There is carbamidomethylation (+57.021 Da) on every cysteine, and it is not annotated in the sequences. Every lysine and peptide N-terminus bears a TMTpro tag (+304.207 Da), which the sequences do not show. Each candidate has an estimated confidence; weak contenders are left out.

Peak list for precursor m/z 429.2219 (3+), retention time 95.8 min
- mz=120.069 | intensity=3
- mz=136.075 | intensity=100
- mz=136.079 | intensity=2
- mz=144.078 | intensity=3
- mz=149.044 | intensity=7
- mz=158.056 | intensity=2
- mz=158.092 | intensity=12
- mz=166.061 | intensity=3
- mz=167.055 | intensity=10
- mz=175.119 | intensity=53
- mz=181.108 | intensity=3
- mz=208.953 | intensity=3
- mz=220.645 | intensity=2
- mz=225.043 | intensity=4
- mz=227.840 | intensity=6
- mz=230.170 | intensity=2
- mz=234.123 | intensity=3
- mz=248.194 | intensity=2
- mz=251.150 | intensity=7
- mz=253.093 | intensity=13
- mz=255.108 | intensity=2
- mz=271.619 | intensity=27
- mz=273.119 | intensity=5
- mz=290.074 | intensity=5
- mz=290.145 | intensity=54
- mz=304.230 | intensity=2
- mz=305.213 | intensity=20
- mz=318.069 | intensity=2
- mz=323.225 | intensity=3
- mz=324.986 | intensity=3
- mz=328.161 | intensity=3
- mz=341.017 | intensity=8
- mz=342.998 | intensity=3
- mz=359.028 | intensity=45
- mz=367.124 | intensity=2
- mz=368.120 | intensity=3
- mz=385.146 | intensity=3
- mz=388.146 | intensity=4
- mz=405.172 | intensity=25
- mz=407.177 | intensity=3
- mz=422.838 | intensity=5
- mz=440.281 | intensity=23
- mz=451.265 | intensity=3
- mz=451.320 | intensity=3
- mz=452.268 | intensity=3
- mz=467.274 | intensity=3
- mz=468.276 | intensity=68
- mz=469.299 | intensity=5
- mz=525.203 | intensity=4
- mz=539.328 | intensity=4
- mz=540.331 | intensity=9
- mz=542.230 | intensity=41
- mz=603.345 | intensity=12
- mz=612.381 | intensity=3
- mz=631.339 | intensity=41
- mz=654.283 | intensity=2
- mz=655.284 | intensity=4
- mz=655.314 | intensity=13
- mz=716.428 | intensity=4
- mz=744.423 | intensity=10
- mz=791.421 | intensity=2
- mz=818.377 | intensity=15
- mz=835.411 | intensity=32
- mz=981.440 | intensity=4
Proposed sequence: YYLHDDR - 99%
PTMs: only the fixed ones; Formula: C52[13C]7H85N13[15N]2O17; Error: +1.2 ppm; Intensity explained: 72%; Cleavages seen: 6 of 6; From protein: Thyroid hormone receptor-associated protein 3 (THRAP3, Q9Y2W1); Taxon: Homo sapiens; Measured neutral mass: 1284.644 Da; Stretches of unproven order: none
Assigned peaks:
136.08 imm Y
158.09 y1-NH3
175.12 y1
251.15 int. LH
253.09 int. HD
271.62 y4 2+
273.12 y2-NH3
290.15 y2
305.21 intact tag
328.16 y5 2+
368.12 int. HDD
388.15 y3-NH3
405.17 y3
440.28 a1
468.28 b1
525.20 y4-NH3
542.23 y4
603.35 a2
631.34 b2
655.31 y5
716.43 a3
744.42 b3
818.38 y6

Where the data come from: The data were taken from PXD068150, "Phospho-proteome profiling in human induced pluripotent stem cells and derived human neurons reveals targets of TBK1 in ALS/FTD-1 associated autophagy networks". The biological material was derived from Homo sapiens. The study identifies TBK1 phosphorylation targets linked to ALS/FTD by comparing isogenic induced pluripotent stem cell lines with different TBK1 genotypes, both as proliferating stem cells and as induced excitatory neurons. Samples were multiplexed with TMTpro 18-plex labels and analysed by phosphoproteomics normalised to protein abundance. Experimental condition: method: TMTpro 18-plex, Orbitrap HCD MS2. The protease here was trypsin. How were the ions fragmented? By HCD.